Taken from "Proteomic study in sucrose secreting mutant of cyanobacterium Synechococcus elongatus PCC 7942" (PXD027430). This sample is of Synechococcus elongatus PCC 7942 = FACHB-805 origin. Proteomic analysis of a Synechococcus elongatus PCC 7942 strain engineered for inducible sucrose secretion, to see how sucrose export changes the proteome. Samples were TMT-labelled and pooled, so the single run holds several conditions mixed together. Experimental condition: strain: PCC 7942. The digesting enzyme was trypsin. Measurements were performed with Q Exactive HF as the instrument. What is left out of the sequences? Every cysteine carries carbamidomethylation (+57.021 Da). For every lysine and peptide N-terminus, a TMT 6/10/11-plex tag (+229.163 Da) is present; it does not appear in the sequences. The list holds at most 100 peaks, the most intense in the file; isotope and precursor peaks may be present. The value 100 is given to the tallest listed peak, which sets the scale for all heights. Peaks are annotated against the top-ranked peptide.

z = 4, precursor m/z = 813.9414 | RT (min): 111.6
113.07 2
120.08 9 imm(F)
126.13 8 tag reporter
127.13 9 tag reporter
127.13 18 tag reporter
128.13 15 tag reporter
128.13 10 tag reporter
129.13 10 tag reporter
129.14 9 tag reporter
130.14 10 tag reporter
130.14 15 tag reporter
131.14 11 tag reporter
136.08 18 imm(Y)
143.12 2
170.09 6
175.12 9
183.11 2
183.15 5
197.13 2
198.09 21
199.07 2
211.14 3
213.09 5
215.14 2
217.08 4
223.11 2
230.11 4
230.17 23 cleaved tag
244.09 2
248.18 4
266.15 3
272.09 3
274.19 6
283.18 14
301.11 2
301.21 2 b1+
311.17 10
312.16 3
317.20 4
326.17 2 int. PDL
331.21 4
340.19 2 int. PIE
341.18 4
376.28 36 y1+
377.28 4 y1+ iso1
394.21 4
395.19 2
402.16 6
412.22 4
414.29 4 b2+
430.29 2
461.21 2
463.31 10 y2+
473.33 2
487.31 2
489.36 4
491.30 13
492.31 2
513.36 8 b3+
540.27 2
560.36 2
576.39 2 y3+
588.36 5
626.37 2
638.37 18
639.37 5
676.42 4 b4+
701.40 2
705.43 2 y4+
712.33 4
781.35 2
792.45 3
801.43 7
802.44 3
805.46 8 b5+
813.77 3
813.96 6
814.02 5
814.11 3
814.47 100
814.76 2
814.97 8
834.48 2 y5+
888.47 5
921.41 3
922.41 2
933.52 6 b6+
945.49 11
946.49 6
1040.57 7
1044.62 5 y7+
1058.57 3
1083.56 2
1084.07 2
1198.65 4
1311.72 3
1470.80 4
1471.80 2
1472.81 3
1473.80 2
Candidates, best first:
* ALVYEQPDLVDFFNQVTPIEEISK | 0.99
Mods: only the fixed ones
Chemical formula: C145[13C]8H236N30[15N]2O45
Precursor error: -0.2 ppm
Cleavages seen: 12 of 23
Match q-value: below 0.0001
Observed mass: 3251.736 Da
Stretches of unproven order: P7-T17, P18-I19